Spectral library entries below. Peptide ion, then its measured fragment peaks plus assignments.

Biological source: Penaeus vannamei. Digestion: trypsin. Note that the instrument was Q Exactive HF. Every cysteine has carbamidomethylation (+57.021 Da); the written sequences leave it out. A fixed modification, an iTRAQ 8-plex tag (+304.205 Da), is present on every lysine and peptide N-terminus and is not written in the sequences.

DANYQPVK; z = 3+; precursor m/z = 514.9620
136.075 <999> (imm. Y)
605.315 <844> (b(3))
451.314 <535> (y(1))
647.435 <460> (y(3))
420.236 <396> (b(1))
160.115 <361>
219.192 <300>
201.182 <278>
158.108 <264>
156.102 <229>
491.272 <215> (b(2))
110.071 <182>
169.133 <145> (internal-PV-CO)
145.099 <136>
550.382 <134> (y(2))
768.377 <129> (b(4))
323.218 <126>
101.071 <125> (imm. Q)
305.208 <122> (tag ion)
153.108 <116>
203.183 <99>
163.111 <97>
221.194 <95>
160.088 <92>
740.381 <89> (a(4))
159.102 <89>
141.093 <87>
181.097 <75>
143.101 <74>
157.096 <70>
679.365 <70>
175.119 <66>
158.080 <66>
147.109 <65>
577.323 <63> (a(3))
677.363 <62>
321.200 <58>
604.310 <57>
205.189 <56>
384.692 <54>
896.435 <53> (b(5))
283.147 <53>
547.304 <53>
304.130 <52>
161.108 <52>
223.200 <51>
143.110 <49>
419.244 <48>
139.086 <44>
292.129 <44> (internal-YQ)
145.110 <40>
163.097 <39>
758.467 <38> (y(4)-NH3)
322.186 <38>
149.116 <37>
215.120 <36>
362.183 <36>
197.128 <35> (internal-PV)
233.092 <35>
307.185 <34>
379.247 <33>
463.277 <32> (a(2))
253.077 <31>
646.437 <30>
Posterior probability: 99%